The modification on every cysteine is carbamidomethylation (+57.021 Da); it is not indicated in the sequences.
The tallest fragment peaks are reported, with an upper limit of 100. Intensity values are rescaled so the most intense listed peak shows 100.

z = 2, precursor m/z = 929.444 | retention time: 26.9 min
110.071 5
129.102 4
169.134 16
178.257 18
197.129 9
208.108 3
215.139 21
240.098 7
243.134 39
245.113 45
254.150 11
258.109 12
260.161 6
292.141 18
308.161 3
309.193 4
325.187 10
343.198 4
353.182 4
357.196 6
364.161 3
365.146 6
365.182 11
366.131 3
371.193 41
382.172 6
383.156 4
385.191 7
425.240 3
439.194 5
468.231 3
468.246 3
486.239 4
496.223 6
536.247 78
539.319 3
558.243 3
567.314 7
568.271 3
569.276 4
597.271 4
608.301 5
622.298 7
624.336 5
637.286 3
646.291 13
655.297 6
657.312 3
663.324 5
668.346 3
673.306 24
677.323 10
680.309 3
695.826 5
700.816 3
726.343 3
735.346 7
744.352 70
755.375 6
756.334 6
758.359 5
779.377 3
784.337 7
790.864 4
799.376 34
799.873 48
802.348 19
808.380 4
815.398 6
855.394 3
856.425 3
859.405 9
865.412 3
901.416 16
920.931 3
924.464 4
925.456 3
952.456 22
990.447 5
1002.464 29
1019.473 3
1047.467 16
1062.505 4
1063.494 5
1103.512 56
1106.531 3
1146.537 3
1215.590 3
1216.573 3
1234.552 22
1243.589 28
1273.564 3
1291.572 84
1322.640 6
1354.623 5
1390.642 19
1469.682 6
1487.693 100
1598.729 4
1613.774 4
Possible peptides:
1) LEQPVGMTTVEHPGHPE (confidence 99%)
Modified residues: none
Intensity explained: 77%
Backbone bonds with an ion: 14 of 16
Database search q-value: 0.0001
Protein match: Protein SON (SON, P18583)
Species: Homo sapiens
Fragment annotation:
m/z 1487.69: y14
m/z 1291.57: y12
m/z 536.25: y5
m/z 744.35: y14++
m/z 1103.51: y10
m/z 799.87: y15-NH3++
m/z 245.11: y2
m/z 371.19: b3
m/z 243.13: b2
m/z 799.38: y15-H2O++
m/z 1002.46: y9
m/z 673.31: y6
m/z 1234.55: y11
m/z 215.14: a2
m/z 802.35: y7
m/z 1390.64: y13
m/z 292.14: int(HPG)
m/z 169.13: int(PV-CO)
m/z 901.42: y8
m/z 646.29: y12++
m/z 258.11: int(EQ)
m/z 254.15: int(PVG)
m/z 325.19: int(QPV)
m/z 197.13: int(PV)
m/z 240.10: int(EQ-H2O)
m/z 735.35: y14-H2O++
m/z 567.31: b5
m/z 385.19: int(PVGM)
m/z 784.34: y7-H2O
m/z 1469.68: y14-H2O
m/z 1322.64: b12
m/z 655.30: y6-H2O
m/z 382.17: y3
m/z 755.38: b7
m/z 110.07: Imm-H
m/z 695.83: y13++
m/z 624.34: b6
m/z 439.19: y4
m/z 1598.73: y15-NH3
m/z 1613.77: b15
m/z 808.38: y15++
m/z 353.18: b3-H2O
m/z 343.20: a3
m/z 486.24: int(PVGMT)
m/z 637.29: y12-H2O++
m/z 920.93: p-NH3++
m/z 468.25: b4
m/z 539.32: a5
m/z 1273.56: y12-H2O
m/z 364.16: y3-H2O
m/z 856.43: b8

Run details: The sample was prepared from Homo sapiens. Recorded for this sample: material: cell lysate affinity pull-down; extract: anti-HA pull-down. Peptides were generated by digestion with Glu-C. MS/MS on Orbitrap Fusion Lumos, fragmentation by HCD.